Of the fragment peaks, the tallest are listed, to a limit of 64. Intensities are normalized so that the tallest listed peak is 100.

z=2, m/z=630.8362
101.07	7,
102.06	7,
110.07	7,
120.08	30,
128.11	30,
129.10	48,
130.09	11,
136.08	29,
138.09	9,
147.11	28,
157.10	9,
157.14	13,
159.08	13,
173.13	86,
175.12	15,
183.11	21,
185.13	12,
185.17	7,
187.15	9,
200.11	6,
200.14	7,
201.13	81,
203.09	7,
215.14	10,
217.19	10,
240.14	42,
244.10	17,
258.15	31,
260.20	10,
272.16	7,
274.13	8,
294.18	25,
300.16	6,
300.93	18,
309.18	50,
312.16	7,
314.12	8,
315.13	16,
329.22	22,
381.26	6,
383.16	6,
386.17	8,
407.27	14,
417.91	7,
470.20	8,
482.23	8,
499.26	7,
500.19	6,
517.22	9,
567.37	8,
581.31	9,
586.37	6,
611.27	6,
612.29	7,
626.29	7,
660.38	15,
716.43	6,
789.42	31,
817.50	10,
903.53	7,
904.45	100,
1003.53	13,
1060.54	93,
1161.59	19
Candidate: VTGVDEN(-nh3)GVIFK (medium)
Neutral mass: 1259.658 Da
Fragment assignments:
mz,ion
102.06,E immonium
120.08,F immonium
129.10,y1-H2O
130.09,y1-NH3
147.11,y1
157.10,GV internal
159.08,TG internal
173.13,a2
183.11,b2-H2O
201.13,b2
240.14,b3-H2O
258.15,b3
294.18,y2
383.16,EN(-nh3)GV internal
407.27,y3
660.38,y6
789.42,y7
904.45,y8
1003.53,y9
1060.54,y10
1161.59,y11

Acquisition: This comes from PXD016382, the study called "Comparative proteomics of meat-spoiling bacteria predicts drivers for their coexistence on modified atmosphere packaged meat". Recorded for this sample: material: bacterial cells; medium: meat simulation medium; time: exponential growth phase. The digest was prepared with trypsin. Recorded with HCD fragmentation (instrument: Q Exactive HF-X).